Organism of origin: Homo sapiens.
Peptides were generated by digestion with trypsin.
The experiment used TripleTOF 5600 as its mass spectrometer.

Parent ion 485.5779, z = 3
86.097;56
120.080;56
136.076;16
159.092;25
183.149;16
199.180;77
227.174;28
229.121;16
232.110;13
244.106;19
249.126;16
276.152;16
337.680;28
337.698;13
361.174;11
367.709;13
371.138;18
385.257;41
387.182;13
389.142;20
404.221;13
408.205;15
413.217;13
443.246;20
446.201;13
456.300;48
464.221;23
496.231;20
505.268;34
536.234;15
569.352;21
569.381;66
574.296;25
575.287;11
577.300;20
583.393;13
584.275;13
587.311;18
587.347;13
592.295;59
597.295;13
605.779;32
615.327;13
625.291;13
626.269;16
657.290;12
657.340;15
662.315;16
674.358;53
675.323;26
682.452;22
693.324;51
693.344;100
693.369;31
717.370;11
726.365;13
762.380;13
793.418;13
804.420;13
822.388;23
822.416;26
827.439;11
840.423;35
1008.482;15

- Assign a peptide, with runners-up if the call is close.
  1. LLDSWFTSTQEK (confidence 99%)

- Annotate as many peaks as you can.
  L/I immonium 86.097 | F immonium 120.080 | W immonium 159.092 | a(2) 199.180 | b(2) 227.174 | internal-FT 249.126 | y(2) 276.152 | y(3)-NH3 387.182 | y(3) 404.221 | y(4) 505.268 | y(5) 592.295 | b(5)-H2O 597.295 | y(10)-H2O++ 605.779 | y(11)-H2O++ 662.315 | y(6)-H2O 675.323 | y(6) 693.344 | b(6) 762.380 | y(7)-H2O 822.388 | y(7) 840.423 | y(8)-H2O 1008.482

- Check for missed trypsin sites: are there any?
  Zero.

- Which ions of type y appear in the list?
  y2, y3, y4, y5, y6 and y7.